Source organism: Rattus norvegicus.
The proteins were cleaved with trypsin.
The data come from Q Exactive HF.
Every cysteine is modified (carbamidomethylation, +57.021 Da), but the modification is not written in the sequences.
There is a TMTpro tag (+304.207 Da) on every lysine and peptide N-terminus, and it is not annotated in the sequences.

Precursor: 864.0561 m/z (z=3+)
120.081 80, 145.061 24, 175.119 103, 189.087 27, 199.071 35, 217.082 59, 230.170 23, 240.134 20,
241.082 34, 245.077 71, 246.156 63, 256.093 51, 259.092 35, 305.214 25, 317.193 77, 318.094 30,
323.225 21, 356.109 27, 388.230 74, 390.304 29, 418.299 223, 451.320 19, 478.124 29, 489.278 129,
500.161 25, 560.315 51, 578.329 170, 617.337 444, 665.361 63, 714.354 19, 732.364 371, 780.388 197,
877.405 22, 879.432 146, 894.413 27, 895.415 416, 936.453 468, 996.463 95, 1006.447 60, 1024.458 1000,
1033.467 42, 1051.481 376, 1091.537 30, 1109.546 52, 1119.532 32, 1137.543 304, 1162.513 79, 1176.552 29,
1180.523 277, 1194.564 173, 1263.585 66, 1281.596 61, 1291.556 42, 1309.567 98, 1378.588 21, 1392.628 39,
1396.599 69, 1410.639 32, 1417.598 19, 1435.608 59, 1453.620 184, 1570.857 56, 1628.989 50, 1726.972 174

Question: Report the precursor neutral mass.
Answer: 2589.146 Da, obtained as 3 × (m/z − 1.00728).

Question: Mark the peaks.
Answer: 175.119 (y1+) | 246.156 (y2+) | 317.193 (y3+) | 388.230 (y4+) | 489.278 (y5+) | 560.315 (y6+) | 617.337 (y7+) | 732.364 (y8+) | 879.432 (y9+) | 936.453 (y10+) | 1051.481 (y11+) | 1180.523 (y12+) | 1309.567 (y13+) | 1396.599 (y14+) | 1453.620 (y15+) | 418.299 (b1+) | 578.329 (b2+) | 665.361 (b3+) | 780.388 (b4+) | 895.415 (b5+) | 1024.458 (b6+) | 1137.543 (b7+) | 1194.564 (b8+) | 1281.596 (b9+) | 1410.639 (b10+) | 714.354 (y8-H2O+) | 1033.467 (y11-H2O+) | 1162.513 (y12-H2O+) | 1291.556 (y13-H2O+) | 1378.588 (y14-H2O+) | 1435.608 (y15-H2O+) | 877.405 (b5-H2O+) | 1006.447 (b6-H2O+) | 1119.532 (b7-H2O+) | 1176.552 (b8-H2O+) | 1263.585 (b9-H2O+) | 1392.628 (b10-H2O+) | 390.304 (a1+) | 996.463 (a6+) | 1109.546 (a7+) | 145.061 (internal-GS) | 189.087 (internal-SE-CO) | 199.071 (internal-SE-H2O) | 217.082 (internal-SE) | 241.082 (internal-EE-H2O) | 245.077 (internal-DE) | 259.092 (internal-EE) | 318.094 (internal-SDD) | 478.124 (internal-CSDD) | 120.081 (immonium F) | 305.214 (intact tag)

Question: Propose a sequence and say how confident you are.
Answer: ICSDDELGSEEDGFDGATAAAR
Confidence in the match: high

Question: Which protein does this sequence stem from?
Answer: Protein phosphatase 3 catalytic subunit alpha (Ppp3ca, P63329), residues 371 to 392.